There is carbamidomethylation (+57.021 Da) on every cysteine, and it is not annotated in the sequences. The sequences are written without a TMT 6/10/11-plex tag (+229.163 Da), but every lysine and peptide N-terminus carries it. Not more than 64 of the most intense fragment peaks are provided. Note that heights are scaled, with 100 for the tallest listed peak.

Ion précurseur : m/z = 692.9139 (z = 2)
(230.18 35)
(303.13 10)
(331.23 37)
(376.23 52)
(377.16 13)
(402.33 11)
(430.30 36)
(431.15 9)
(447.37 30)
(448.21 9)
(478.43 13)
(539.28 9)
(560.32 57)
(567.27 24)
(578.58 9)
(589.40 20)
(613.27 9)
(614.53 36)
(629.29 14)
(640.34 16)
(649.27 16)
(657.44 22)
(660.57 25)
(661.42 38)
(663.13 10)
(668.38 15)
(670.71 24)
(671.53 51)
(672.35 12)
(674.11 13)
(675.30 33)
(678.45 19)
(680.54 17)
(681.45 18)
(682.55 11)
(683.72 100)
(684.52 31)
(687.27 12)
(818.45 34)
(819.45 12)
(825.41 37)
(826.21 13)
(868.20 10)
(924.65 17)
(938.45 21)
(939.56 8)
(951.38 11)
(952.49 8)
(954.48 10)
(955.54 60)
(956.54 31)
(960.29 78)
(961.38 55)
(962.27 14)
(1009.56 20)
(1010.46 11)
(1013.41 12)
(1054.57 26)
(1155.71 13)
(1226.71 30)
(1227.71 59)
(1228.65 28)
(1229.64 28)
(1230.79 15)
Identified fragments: 376.23 (y1); 447.37 (y2); 560.32 (y3); 818.45 (y5); 955.54 (y6); 478.43 (y6^2+); 1054.57 (y7); 331.23 (b1); 430.30 (b2); 567.27 (b3); 825.41 (b5); 938.45 (b6); 1009.56 (b7); 678.45 (b4-H2O); 303.13 (a1); 402.33 (a2); 539.28 (a3); 668.38 (a4); 683.72 (prec-H2O^2+); 377.16 (y1 iso1); 431.15 (b2 iso1); 448.21 (y2 iso1); 819.45 (y5 iso1); 939.56 (b6 iso1); 956.54 (y6 iso1); 1010.46 (b7 iso1)
Best hit: TVHEELAK (confidence 0.98)
Elemental formula: C56[13C]8H107N13[15N]2O18
Theoretical neutral mass: 1383.8128 Da
Precursor mass error: +0.4 ppm
Intensity explained: 45%
Protein: Dedicator of cytokinesis protein 10 (DOCK10, Q96BY6)
Residues: 962-969
Species: Homo sapiens
Order not shown by the fragments: none

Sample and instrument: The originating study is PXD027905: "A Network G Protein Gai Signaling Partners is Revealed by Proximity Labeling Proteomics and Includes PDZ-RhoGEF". The sample was obtained from Homo sapiens. Proteins were digested with trypsin. Mass spectrometer: Orbitrap Fusion. Fragmentation method: CID. Expect fragment mass errors of up to 0.5 m/z.